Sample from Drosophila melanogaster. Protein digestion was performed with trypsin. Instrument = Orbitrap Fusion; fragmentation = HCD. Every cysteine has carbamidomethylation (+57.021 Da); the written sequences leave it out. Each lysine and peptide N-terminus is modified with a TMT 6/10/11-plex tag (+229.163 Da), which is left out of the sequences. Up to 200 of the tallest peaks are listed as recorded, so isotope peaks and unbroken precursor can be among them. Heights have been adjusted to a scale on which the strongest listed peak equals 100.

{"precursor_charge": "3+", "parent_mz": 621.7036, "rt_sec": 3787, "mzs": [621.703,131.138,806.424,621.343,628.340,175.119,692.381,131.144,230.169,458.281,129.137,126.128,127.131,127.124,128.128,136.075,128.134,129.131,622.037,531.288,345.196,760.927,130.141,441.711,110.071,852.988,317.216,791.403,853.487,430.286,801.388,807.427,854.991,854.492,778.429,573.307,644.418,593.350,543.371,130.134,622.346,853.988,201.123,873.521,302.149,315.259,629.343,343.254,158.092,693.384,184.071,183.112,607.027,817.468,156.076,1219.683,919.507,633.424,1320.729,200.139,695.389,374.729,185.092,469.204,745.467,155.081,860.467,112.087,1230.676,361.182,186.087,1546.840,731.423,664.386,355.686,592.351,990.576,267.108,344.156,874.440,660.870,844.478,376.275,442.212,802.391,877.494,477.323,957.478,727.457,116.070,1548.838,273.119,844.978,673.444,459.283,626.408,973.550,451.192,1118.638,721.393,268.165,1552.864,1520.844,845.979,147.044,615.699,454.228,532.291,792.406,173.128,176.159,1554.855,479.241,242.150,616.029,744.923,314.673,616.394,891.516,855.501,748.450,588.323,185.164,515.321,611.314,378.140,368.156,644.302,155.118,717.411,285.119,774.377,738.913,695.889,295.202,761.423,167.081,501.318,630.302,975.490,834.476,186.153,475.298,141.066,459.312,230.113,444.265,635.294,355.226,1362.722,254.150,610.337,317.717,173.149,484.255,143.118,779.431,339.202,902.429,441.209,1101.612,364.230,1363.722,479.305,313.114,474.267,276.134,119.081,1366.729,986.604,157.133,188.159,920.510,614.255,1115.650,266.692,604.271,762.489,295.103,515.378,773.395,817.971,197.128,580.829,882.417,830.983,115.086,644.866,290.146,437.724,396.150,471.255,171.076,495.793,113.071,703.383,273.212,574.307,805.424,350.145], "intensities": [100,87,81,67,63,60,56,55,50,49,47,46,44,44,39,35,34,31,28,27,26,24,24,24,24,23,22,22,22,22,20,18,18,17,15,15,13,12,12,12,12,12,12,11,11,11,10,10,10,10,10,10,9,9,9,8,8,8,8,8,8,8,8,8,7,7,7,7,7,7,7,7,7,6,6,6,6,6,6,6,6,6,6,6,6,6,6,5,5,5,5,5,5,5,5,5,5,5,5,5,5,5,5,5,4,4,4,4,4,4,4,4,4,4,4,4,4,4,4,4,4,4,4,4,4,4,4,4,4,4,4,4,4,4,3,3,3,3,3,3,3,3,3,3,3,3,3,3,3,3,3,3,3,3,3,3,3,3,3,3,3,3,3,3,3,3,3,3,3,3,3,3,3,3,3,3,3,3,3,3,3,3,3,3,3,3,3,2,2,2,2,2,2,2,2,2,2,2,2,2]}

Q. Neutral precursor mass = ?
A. From (m/z − 1.00728) × 3 we get 1862.089 Da.

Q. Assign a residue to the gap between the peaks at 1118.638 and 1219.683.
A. Peak-to-peak difference 101.045; matches threonine (T), residue mass 101.048.

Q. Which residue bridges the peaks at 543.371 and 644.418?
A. Gap: 101.047 | Match: threonine (T) | Residue mass: 101.048

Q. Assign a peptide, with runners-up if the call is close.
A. {"ISLTTQLEDTKR": 0.99}

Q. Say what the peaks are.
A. 112.087 imm(R-NH3), 126.128 reporter, 127.124 reporter, 127.131 reporter, 128.128 reporter, 128.134 reporter, 129.131 reporter, 129.137 reporter, 130.134 reporter, 130.141 reporter, 131.138 reporter, 131.144 reporter, 158.092 y1-NH3, 175.119 y1, 230.169 cleaved tag, 266.692 y2²⁺, 315.259 a1, 317.216 y3²⁺, 317.717 y3²⁺ 13C, 343.254 b1, 374.729 y4²⁺, 430.286 b2, 495.793 y6²⁺, 515.378 a3, 543.371 b3, 615.699 precursor-H2O³⁺, 616.029 precursor-H2O³⁺ 13C, 616.394 y3-NH3, 621.703 precursor³⁺, 622.037 precursor³⁺ 13C, 626.408 b4-H2O, 633.424 y3, 644.418 b4, 660.870 y9²⁺, 703.383 internal EDTK, 717.411 y10²⁺, 727.457 b5-H2O, 731.423 y4-NH3, 745.467 b5, 748.450 y4, 760.927 y11²⁺, 761.423 y11²⁺ 13C, 860.467 y5-NH3, 873.521 b6, 877.494 y5, 973.550 y6-NH3, 986.604 b7, 990.576 y6, 1101.612 y7-NH3, 1115.650 b8, 1118.638 y7, 1219.683 y8, 1230.676 b9, 1320.729 y9, 1520.844 y11

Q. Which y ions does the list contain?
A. y1, y2, y3, y4, y5, y6, y7, y8, y9, y10 and y11.

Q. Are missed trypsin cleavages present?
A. 1; cleavage was missed after K11.

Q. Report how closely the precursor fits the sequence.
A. The m/z should be 621.7032 in theory, so the error is +0.6 ppm.